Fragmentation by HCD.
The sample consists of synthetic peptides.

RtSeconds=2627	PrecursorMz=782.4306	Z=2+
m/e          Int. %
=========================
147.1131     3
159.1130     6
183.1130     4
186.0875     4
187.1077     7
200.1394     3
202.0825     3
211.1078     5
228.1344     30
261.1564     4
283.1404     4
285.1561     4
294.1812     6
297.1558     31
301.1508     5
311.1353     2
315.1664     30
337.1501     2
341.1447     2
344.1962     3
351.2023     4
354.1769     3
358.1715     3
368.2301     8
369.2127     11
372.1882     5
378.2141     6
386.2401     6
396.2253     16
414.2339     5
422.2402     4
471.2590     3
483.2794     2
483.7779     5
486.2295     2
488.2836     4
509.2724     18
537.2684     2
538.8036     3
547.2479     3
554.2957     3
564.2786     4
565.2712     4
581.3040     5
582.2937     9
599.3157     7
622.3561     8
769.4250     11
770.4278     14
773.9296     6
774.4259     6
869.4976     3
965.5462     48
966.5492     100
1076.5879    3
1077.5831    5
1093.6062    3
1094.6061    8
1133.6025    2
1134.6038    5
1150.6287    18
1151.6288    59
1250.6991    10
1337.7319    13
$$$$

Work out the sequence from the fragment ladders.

The 2+ precursor ion, m/z 782.4306, has neutral mass 1562.847 Da.

With water plus a proton (19.018) as the starting point, the y ladder from the C-terminus reads:
y1 147.1131: +128.0953 = K
y2 294.1812: +147.0681 = F
y3 422.2402: +128.0590 = Q
y4 509.2724: +87.0322 = S
y5 622.3561: +113.0837 = L/I
y6 769.4250: +147.0689 = F
y8 965.5462: +196.1212 = possibly P + V
y9 1093.6062: +128.0600 = Q
y10 1150.6287: +57.0225 = G
Difference between MH+ and the last y ion: 413.23 = a gap, not read here

Start at 1.007 (a proton) and follow the b series from the N-terminus:
b2 228.1344: +227.1271 = possibly A + R, or L/I + N, or Q + V
b3 315.1664: +87.0320 = S
b4 414.2339: +99.0675 = V
b5 471.2590: +57.0251 = G
b6 599.3157: +128.0567 = Q

Partial sequence: {227.1271}SVGQ{196.1212}FLSQFK. Any L could be I.

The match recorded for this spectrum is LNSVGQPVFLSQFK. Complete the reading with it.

The gap of 227.1271 is LN, calculated 227.127.
The gap of 196.1212 is PV, calculated 196.121.
Peptide mass: 1562.846 Da (calculated).

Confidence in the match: secure
Assignments: 147.1131 y1+; 159.1130 internal SV-CO; 186.0875 internal GQ; 187.1077 internal SV; 200.1394 a2+; 202.0825 internal NS; 211.1078 b2-NH3+; 228.1344 b2+; 283.1404 internal GQP; 285.1561 internal VGQ; 294.1812 y2+; 297.1558 b3-H2O+; 301.1508 internal NSV; 315.1664 b3+; 344.1962 internal PVF; 358.1715 internal NSVG; 372.1882 internal SVGQ; 386.2401 a4+; 396.2253 b4-H2O+; 414.2339 b4+; 422.2402 y3+; 471.2590 b5+; 483.2794 y8++; 509.2724 y4+; 581.3040 b6-H2O+; 582.2937 b6-NH3+; 599.3157 b6+; 622.3561 y5+; 769.4250 y6+; 965.5462 y8+; 1076.5879 y9-NH3+; 1093.6062 y9+; 1133.6025 y10-NH3+; 1150.6287 y10+